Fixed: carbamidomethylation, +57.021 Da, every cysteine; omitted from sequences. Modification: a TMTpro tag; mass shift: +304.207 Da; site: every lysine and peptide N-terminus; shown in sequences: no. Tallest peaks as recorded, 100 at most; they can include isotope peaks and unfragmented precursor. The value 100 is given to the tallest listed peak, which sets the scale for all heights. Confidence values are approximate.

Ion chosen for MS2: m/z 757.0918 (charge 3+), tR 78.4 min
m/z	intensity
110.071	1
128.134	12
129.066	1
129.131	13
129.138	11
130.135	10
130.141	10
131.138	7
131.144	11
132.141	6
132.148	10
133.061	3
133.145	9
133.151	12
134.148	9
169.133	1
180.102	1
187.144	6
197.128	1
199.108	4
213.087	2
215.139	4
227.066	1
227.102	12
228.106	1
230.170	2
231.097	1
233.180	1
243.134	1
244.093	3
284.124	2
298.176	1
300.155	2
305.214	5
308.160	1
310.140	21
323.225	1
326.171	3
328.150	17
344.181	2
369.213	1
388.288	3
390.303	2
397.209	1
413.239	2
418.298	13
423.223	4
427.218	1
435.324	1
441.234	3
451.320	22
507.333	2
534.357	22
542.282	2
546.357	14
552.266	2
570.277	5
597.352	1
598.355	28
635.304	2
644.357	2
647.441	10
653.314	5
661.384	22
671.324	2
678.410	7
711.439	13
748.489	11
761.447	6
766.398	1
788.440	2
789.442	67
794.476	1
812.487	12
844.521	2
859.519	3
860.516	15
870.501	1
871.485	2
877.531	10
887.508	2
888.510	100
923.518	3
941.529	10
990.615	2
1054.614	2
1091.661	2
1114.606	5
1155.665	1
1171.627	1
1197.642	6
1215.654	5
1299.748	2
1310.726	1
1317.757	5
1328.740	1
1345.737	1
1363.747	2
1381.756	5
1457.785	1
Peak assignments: y1 +K at 451.320; y2 +M[Oxidation] at 598.355; y3 +L at 711.439; y4 +T at 812.487; y5 +E at 941.529; y6 +I at 1054.614; y7 +T at 1155.665; y9 +PE at 1381.756; b1 +L at 418.298; b2 +Q at 546.357; b3 +D at 661.384; b4 +Q at 789.442; b5 +V at 888.510; b7 +PE at 1114.606; b8 +T at 1215.654; b9 +I at 1328.740; b10 +E at 1457.785; y2-CH4SO at 534.357; y3-CH4SO at 647.441; y4-CH4SO at 748.489; y4-H2O at 794.476; y5-CH4SO at 877.531; y5-H2O at 923.518; y6-CH4SO at 990.615; y7-CH4SO at 1091.661; y9-CH4SO at 1317.757; y9-H2O at 1363.747; b3-NH3 at 644.357; b5-H2O at 870.501; b5-NH3 at 871.485; b8-H2O at 1197.642; b9-H2O at 1310.726; a1 at 390.303; a4 at 761.447; a5 at 860.516; int(VP-CO) at 169.133; int(TI-CO) at 187.144; int(VP) at 197.128; int(PE-CO) at 199.108; int(ET-H2O) at 213.087; int(TI) at 215.139; int(PE) at 227.102; int(ET) at 231.097; int(IE) at 243.134; int(QD) at 244.093; int(VPE-H2O) at 308.160; int(PET-H2O) at 310.140; int(VPE) at 326.171; int(PET) at 328.150; int(ETI) at 344.181; int(VPET) at 427.218; int(PETI) at 441.234; int(PETIE) at 570.277; int(PETIET) at 671.324; intact tag at 305.214; reporter at 128.134; reporter at 129.131; reporter at 129.138; reporter at 130.135; reporter at 130.141; reporter at 131.138; reporter at 131.144; reporter at 132.141; reporter at 132.148; reporter at 133.145; reporter at 133.151; reporter at 134.148; int(PE) isotope at 228.106
Best candidate: LQDQVPETIETLM[Oxidation]K (prob. 99%)
Calculated monoisotopic mass: 2268.2532 Da; Error: +0.1 ppm; Bonds covered: 12 of 13; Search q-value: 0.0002; Protein match: Phospholipid-transporting ATPase (Atp8a1, A6JDA0); Protein's organism: Rattus norvegicus; Measured neutral mass: 2268.254 Da

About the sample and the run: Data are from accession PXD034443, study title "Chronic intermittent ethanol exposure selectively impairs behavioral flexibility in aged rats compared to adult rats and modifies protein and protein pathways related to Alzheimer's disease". Species of origin: Rattus norvegicus. The protease used was trypsin. The experiment used Q Exactive HF as its mass spectrometer.